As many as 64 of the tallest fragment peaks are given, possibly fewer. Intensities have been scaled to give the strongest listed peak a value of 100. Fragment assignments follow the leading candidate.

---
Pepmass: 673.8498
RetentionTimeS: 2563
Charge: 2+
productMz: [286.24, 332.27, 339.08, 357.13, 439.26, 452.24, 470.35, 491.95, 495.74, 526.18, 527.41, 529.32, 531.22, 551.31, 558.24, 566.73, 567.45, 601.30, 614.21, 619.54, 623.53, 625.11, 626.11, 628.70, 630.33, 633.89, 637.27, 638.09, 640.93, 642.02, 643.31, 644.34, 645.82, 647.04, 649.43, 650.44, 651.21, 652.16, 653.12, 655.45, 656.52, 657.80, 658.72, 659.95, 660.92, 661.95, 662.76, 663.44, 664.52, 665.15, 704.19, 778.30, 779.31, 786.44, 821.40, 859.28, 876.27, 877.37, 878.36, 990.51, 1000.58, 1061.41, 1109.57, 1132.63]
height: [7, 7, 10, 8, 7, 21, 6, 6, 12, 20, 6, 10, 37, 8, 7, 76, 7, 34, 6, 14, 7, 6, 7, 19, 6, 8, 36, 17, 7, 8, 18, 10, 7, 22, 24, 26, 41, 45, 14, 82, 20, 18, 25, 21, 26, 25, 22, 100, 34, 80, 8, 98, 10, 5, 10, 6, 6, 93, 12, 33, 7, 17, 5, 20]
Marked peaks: 663.44 y5, 778.30 y6, 877.37 y7, 665.15 prec-H2O^2, 566.73 y10^2, 531.22 y9^2, 664.52 y5+i, 990.51 y8, 452.24 b5-H2O, 526.18 y4, 1132.63 y10, 1061.41 y9, 878.36 y7+i, 495.74 y8^2, 779.31 y6+i, 821.40 b8, 551.31 b6-H2O, 357.13 b4, 286.24 b3, 439.26 y7^2, 623.53 y11^2, 470.35 b5, 1109.57 b10
Potential peptides:
1) TLAALVDHC(+57.02)QGR(+6.02) (confident)
Chemical formula: C49[13C]6H93N19O18S; Precursor error: -1.3 ppm; Share of listed intensity explained: 51%; Bonds covered: 9 of 11; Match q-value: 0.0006; Protein: Gamma-tubulin complex component 3 (Tubgcp3, P58854); Protein positions: 378-389; Taxon: Mus musculus; Stretches of unproven order: C9-Q10, G11-R12

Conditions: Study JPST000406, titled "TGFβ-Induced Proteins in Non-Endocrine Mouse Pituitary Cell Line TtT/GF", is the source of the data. Taxon: Mus musculus. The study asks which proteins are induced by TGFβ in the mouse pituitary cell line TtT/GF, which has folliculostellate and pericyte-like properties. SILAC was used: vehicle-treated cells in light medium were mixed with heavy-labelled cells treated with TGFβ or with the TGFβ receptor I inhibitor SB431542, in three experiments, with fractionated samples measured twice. Sample details: strain: TtT/GF; material: cultured cells; silac mix: vehicle (light) and TGFβ (heavy); fraction: fraction 14. The protease used was trypsin. Acquired on LTQ Orbitrap. Expect fragment mass errors of up to 0.5 m/z.